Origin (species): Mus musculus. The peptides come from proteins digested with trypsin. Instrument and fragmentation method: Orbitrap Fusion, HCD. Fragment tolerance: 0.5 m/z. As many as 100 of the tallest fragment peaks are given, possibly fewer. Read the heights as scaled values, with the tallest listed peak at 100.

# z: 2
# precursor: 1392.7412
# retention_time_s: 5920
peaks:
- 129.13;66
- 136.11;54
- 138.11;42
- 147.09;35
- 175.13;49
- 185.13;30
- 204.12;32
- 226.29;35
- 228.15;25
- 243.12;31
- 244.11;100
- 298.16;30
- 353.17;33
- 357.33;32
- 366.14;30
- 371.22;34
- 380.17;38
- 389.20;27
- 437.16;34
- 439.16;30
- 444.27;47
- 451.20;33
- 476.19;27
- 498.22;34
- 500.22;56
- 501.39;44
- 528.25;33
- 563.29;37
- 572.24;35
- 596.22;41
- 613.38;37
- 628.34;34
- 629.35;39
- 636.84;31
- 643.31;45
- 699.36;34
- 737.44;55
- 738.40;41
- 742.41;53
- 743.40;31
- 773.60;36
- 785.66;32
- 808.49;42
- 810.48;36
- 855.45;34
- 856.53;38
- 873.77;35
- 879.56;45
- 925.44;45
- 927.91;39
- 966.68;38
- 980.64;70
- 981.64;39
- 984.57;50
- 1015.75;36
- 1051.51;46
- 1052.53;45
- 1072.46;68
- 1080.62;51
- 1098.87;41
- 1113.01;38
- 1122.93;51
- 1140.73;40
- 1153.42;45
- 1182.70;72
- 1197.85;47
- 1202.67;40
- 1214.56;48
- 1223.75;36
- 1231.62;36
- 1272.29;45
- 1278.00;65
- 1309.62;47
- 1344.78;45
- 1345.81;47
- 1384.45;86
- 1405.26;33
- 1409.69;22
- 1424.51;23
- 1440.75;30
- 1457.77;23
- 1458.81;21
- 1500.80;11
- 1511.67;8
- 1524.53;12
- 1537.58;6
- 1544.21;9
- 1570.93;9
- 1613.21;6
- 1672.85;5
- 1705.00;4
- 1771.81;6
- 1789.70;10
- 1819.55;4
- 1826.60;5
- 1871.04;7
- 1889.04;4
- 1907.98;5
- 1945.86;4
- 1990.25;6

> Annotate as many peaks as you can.
147.09 (y(1)), 244.11 (y(2)), 357.33 (y(3)), 444.27 (y(4)), 1072.46 (y(10)), 1344.78 (y(13)), 1457.77 (y(14)), 1570.93 (y(15)), 243.12 (b(2)), 371.22 (b(3)), 500.22 (b(4)), 613.38 (b(5)), 742.41 (b(6)), 855.45 (b(7)), 984.57 (b(8)), 1214.56 (b(10)), 1440.75 (b(12)), 353.17 (b(3)-H2O), 1309.62 (b(11)-H2O), 743.40 (b(6) isotope), 1345.81 (y(13) isotope), 1458.81 (y(14) isotope)

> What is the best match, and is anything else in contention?
LEKEIELEETLLNASGLEESISIPK
Probability correct: 0.99

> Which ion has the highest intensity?
Peak m/z 244.11 -> y(2): the last 2 residues (PK), charge 1+.

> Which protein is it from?
GAS2-like protein 3 (Gas2l3, Q3UWW6), residues 183 to 207.